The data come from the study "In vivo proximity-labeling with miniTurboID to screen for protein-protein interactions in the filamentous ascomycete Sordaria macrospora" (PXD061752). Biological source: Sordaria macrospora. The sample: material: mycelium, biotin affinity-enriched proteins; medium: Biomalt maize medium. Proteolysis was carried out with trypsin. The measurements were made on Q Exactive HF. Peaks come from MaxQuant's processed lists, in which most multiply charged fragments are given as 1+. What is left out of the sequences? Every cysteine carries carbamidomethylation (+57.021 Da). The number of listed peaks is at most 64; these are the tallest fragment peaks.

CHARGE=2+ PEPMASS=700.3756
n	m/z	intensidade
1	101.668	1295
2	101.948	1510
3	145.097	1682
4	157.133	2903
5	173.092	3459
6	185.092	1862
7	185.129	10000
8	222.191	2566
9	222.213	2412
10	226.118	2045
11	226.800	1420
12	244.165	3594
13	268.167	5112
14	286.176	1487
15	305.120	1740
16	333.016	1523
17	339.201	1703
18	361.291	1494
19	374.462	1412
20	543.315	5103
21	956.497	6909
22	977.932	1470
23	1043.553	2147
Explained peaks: 244.165 -> y2 +PK | 543.315 -> y5 +PTT | 956.497 -> y9 | 185.129 -> b2 +IA | 286.176 -> b3 +T | 268.167 -> b3-H2O | 339.201 -> b4-H2O | 157.133 -> a2 | 145.097 -> AT-CO internal | 173.092 -> AT internal | 185.092 -> SP internal | 226.118 -> QP internal
ID: IATASPSTQPTTPK
Probability: 90%
Close rivals: none
Modifications: none
Theoretical neutral mass: 1398.7355 Da
Cleavages seen: 5 of 13
Protein: CN hydrolase domain-containing protein (SMACR_04139, A0A8S8ZP07)
Protein positions: 8-21